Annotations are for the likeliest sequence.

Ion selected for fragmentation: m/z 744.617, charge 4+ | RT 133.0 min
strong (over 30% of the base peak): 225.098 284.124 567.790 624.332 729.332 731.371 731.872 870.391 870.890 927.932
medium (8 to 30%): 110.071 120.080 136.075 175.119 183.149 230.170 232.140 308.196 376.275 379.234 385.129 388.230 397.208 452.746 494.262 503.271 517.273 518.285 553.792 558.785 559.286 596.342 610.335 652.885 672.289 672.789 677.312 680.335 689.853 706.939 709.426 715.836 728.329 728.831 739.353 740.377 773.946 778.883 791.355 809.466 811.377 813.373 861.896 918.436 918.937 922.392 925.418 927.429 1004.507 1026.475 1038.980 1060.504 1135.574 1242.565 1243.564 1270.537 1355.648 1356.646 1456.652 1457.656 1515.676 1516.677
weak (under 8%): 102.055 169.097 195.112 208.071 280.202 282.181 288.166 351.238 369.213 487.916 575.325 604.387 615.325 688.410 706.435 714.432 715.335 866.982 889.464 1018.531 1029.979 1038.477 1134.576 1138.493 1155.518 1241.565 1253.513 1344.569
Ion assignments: y1 at 175.119; y2 at 232.140; y4 at 388.230; y5 at 517.273; y6 at 680.335; y7 at 811.377; y8 at 925.418; y9 at 1026.475; y10 at 1155.518; y11 at 1270.537; b3 at 575.325; b3²⁺ at 288.166; b4 at 688.410; b6²⁺ at 452.746; b7²⁺ at 503.271; b8 at 1134.576; b8²⁺ at 567.790; b9²⁺ at 624.332; b10²⁺ at 689.853; b11²⁺ at 740.377; y10-NH3 at 1138.493; y11-NH3 at 1253.513; b7-H2O²⁺ at 494.262; b8-H2O²⁺ at 558.785; b9-H2O²⁺ at 615.325; b11-H2O²⁺ at 731.371; imm E at 102.055; imm H at 110.071; imm Y at 136.075; intact tag at 230.170; b8-H2O²⁺ iso1 at 559.286; b11-H2O²⁺ iso1 at 731.872; b8 iso1 at 1135.574
Best match: [TMT6plex]-HAHLTDTEIMTLIDETNMYEGVGR
P(correct): 0.99
Elemental formula: C124[13C]4H204N33[15N]O43S2; Explained intensity: 37%; Neutral mass: 2974.439 Da; Order not shown by the fragments: H1-H3, T5-D6, G21-V22

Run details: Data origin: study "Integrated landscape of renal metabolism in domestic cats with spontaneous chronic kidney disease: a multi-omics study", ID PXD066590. The sample was sourced from Felis catus. Sample details: material: kidney medulla. The digesting enzyme was trypsin. MS/MS acquired on Orbitrap Fusion Lumos.